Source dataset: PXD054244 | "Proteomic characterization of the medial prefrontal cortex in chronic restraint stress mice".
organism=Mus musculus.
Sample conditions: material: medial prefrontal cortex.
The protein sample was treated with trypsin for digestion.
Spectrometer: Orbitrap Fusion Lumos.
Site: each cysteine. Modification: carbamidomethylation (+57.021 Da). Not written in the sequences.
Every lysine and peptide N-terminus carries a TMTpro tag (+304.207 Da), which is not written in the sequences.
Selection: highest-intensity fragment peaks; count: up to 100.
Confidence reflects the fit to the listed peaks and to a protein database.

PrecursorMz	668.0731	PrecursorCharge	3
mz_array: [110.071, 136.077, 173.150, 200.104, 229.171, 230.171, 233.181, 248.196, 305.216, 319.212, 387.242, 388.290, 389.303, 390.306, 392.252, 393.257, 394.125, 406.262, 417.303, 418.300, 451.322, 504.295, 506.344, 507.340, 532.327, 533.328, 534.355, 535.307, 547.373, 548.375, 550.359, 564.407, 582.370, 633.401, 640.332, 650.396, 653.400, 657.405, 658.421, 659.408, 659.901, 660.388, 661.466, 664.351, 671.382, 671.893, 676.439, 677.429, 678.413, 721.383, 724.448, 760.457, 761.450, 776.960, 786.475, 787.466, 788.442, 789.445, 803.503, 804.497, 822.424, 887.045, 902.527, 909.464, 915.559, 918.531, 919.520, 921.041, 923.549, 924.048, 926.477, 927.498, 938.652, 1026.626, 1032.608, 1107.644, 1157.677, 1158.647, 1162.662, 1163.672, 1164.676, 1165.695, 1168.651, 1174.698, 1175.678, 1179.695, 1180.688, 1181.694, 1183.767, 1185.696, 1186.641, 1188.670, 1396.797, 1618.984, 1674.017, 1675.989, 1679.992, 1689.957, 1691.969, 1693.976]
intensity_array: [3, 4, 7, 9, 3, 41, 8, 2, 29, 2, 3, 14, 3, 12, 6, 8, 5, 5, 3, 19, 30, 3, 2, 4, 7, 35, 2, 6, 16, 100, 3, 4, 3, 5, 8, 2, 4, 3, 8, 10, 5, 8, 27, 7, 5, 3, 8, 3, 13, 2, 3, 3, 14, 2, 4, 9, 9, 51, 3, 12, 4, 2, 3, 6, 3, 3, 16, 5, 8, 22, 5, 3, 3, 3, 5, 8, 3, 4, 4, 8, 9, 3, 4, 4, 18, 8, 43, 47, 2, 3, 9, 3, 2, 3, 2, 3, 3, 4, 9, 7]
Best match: TEEGTSKPLK, 0.90
PTMs: only the fixed ones
Monoisotopic mass: 2001.1928 Da
Cleavages seen: 9 of 9
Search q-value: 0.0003
Measured neutral mass: 2001.197 Da
Residues the ladder does not order: none
Matched peaks: 305.216: intact tag, 406.262: b1, 451.322: y1, 535.307: b2, 547.373: y4^2, 564.407: y2, 661.466: y3, 664.351: b3, 671.382: b7^2, 721.383: b4, 822.424: b5, 909.464: b6